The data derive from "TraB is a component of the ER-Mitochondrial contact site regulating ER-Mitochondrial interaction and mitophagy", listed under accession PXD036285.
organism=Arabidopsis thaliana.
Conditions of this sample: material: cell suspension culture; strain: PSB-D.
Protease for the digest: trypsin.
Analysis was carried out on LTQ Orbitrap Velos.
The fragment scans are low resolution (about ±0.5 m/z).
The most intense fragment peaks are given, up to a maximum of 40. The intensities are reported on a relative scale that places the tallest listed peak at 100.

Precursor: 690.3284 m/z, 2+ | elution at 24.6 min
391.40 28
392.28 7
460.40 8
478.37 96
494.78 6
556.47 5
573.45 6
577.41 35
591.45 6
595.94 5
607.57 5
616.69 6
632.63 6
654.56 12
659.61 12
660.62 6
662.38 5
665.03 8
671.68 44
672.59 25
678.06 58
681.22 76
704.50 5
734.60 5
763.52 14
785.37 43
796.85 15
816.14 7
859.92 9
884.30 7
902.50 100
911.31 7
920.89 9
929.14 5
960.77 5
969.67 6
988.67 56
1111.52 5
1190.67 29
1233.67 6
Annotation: y_3 +PFK at 391.40 | y_4 +S at 478.37 | y_5 +V at 577.41 | y_7 +SV at 763.52 | y_9 +PQ at 988.67 | y_9 2+ at 494.78 | y_11 +DS at 1190.67 | y_11 2+ at 595.94 | b_6 at 704.50 | b_8 +VV at 902.50 | b_11 +SPF at 1233.67 | y_4-H2O at 460.40 | b_7-H2O at 785.37 | parent-H2O 2+ at 681.22
Leading candidate: [+42.0106]-M[+15.9949]DSPQSVVSPFK 99%
Modified residues: acetylation on the N-terminus and oxidation on M1 | Calculated monoisotopic mass: 1378.6439 Da | Precursor error: -1.2 ppm | Explained intensity: 64%